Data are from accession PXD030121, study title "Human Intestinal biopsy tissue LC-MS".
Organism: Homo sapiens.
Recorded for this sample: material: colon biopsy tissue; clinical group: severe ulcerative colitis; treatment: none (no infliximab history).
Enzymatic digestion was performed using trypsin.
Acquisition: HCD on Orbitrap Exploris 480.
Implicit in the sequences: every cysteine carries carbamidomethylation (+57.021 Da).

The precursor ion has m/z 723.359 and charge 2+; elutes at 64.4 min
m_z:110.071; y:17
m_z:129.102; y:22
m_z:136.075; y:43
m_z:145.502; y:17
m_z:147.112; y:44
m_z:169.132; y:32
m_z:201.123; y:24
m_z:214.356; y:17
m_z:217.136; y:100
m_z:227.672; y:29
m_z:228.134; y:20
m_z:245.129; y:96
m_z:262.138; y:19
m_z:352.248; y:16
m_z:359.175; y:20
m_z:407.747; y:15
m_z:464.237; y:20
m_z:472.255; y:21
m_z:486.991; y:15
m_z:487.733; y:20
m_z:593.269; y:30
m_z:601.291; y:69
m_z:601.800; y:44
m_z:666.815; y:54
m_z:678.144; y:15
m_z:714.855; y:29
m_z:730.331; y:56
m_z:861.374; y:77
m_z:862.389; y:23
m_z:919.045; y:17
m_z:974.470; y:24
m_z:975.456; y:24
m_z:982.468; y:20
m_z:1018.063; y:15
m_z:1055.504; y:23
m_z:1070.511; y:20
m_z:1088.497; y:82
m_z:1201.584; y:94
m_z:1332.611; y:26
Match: IMLNLMHETTDK
Confidence: 99%
Mods: none
Matched intensity: 71%
Cleavages seen: 10 of 11
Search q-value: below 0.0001
Protein match: Anterior gradient protein 3 (AGR3, Q8TD06)
Position in protein: 96-107
Species: Homo sapiens
Measured neutral mass: 1444.703 Da
Residues the ladder does not order: none
Peak annotations:
217.136,a(2)
245.129,b(2)
1201.584,y(10)
1088.497,y(9)
861.374,y(7)
601.291,y(10)++
730.331,y(6)
666.815,y(11)++
147.112,y(1)
593.269,y(5)
714.855,precursor-NH3++
1332.611,y(11)
974.470,y(8)
129.102,y(1)-H2O
472.255,b(4)
228.134,internal-LN
464.237,y(4)
487.733,y(8)++
982.468,b(8)
359.175,internal-MLN
262.138,y(2)
110.071,imm H